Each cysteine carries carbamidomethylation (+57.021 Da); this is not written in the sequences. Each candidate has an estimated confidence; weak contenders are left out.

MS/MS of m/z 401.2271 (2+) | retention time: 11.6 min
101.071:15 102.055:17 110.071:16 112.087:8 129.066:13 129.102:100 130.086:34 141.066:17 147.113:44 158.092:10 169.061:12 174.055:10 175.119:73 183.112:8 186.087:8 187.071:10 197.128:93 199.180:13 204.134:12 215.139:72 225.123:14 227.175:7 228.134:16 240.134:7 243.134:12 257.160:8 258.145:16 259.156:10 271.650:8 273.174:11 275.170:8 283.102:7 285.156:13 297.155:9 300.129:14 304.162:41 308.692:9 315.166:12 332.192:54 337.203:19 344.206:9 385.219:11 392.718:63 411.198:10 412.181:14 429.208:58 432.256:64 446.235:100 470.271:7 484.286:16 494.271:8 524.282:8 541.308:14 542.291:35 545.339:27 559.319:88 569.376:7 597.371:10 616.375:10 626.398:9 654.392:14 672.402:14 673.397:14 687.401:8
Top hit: ELLNGQK - very strong, 99%
Modifications: none
Monoisotopic mass: 800.4392 Da
Precursor mass error: +0.5 ppm
Explained intensity: 53%
Cleavages seen: 6 of 6
Organism: Homo sapiens
Order not shown by the fragments: none
Ion assignments:
imm Q 101.07
a1 102.06
y1-H2O 129.10
y1-NH3 130.09
y1 147.11
int GQ-CO 158.09
int GQ 186.09
int LL-CO 199.18
a2 215.14
b2-H2O 225.12
int LL 227.18
int LN 228.13
b2 243.13
y2-H2O 257.16
y2-NH3 258.15
y5-NH3++ 271.65
y2 275.17
int LNG 285.16
int NGQ 300.13
y3-NH3 315.17
y3 332.19
y4-NH3 429.21
y4 446.24
y5-NH3 542.29
y5 559.32
y6 672.40

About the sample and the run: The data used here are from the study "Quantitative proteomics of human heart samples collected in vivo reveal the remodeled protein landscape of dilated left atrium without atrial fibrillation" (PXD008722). The sample was sourced from Homo sapiens. Tissue homogenized, TCA precipitated, reduced/alkylated, Lys-C/trypsin in-solution digest, C18 SepPak desalting, high-pH reversed-phase prefractionation into 12 fractions; nano-LC C18 1 h gradient, Q Exactive HF, positive ESI, data-dependent Top12 HCD. The sample: material: right atrium biopsy; clinical group: mitral valve regurgitation; fraction: 2. Protease for the digest: trypsin. Fragmented using HCD.